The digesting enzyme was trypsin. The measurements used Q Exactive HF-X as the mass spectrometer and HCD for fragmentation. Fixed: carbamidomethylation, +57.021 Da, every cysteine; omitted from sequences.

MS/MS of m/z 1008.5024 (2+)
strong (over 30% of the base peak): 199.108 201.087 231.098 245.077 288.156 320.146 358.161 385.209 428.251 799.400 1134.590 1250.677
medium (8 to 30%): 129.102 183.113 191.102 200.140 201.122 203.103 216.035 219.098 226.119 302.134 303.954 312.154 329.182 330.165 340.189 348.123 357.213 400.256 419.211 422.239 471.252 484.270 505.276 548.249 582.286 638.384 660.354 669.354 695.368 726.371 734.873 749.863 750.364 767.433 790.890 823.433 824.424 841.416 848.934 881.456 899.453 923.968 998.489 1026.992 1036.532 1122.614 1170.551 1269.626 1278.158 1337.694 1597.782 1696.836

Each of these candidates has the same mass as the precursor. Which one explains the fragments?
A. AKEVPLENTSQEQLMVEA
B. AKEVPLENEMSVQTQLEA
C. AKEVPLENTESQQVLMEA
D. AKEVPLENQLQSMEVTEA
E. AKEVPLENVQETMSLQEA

D (AKEVPLENQLQSMEVTEA). Series b and y, matched ions: 8 for A, 8 for B, 8 for C, 21 for D and 8 for E.

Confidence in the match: 0.99
What each peak is:
* 183.113 = b2-NH3
* 200.140 = b2
* 201.087 = y2-H2O
* 219.098 = y2
* 302.134 = y3-H2O
* 312.154 = b3-NH3
* 320.146 = y3
* 329.182 = b3
* 330.165 = int EVT
* 340.189 = int PLE
* 348.123 = int SME
* 357.213 = int KEV
* 400.256 = a4
* 419.211 = y4
* 428.251 = b4
* 505.276 = b9²⁺
* 548.249 = y5
* 582.286 = int PLENQ
* 638.384 = b6
* 660.354 = b12-H2O²⁺
* 669.354 = b12²⁺
* 695.368 = int PLENQL
* 726.371 = b13-NH3²⁺
* 734.873 = b13²⁺
* 767.433 = b7
* 790.890 = b14-NH3²⁺
* 799.400 = b14²⁺
* 848.934 = b15²⁺
* 881.456 = b8
* 899.453 = b16²⁺
* 1122.614 = b10
* 1250.677 = b11
* 1337.694 = b12
* 1597.782 = b14
* 1696.836 = b15